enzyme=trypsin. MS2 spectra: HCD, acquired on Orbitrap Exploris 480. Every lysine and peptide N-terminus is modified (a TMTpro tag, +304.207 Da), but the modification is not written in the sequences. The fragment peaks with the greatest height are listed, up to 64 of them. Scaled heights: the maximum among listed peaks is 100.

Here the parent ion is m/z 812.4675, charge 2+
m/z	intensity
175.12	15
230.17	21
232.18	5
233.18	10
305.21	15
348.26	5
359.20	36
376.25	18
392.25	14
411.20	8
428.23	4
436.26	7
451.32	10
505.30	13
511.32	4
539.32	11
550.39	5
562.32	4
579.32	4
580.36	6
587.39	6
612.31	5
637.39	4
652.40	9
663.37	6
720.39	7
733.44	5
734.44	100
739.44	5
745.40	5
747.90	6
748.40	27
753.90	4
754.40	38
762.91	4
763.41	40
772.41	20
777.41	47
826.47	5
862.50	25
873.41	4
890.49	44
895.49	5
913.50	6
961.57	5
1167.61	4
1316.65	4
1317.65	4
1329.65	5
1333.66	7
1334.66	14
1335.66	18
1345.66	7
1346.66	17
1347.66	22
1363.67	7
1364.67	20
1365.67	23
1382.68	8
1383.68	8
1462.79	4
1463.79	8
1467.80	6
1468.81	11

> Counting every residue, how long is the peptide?
The peptide is 11 residues long.

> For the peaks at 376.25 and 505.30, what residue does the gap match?
The separation is 129.05, consistent with glutamate (E) at residue mass 129.04.

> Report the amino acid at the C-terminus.
Glutamate, i.e. E.

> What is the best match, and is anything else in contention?
AEGTGGIPGKE (99%)

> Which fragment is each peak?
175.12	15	?
230.17	21	?
232.18	5	?
233.18	10	?
305.21	15	intact tag
348.26	5	a1+
359.20	36	?
376.25	18	b1+
392.25	14	?
411.20	8	?
428.23	4	?
436.26	7	?
451.32	10	?
505.30	13	b2+
511.32	4	?
539.32	11	?
550.39	5	?
562.32	4	b3+
579.32	4	?
580.36	6	y2+
587.39	6	internal PGK
612.31	5	?
637.39	4	y3+
652.40	9	?
663.37	6	b4+
720.39	7	b5+
733.44	5	?
734.44	100	y4+
739.44	5	?
745.40	5	?
747.90	6	?
748.40	27	?
753.90	4	?
754.40	38	?
762.91	4	?
763.41	40	?
772.41	20	?
777.41	47	b6+
826.47	5	?
862.50	25	a7+
873.41	4	?
890.49	44	b7+
895.49	5	?
913.50	6	?
961.57	5	y7+
1167.61	4	?
1316.65	4	?
1317.65	4	?
1329.65	5	?
1333.66	7	?
1334.66	14	?
1335.66	18	?
1345.66	7	?
1346.66	17	?
1347.66	22	?
1363.67	7	?
1364.67	20	?
1365.67	23	?
1382.68	8	?
1383.68	8	?
1462.79	4	?
1463.79	8	?
1467.80	6	?
1468.81	11	?

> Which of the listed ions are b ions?
b1, b2, b3, b4, b5, b6 and b7.

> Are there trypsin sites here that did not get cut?
1 skipped, after K10.

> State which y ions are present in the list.
y2, y3, y4 and y7.

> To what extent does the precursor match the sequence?
Expected m/z 812.4635; deviation +4.9 ppm.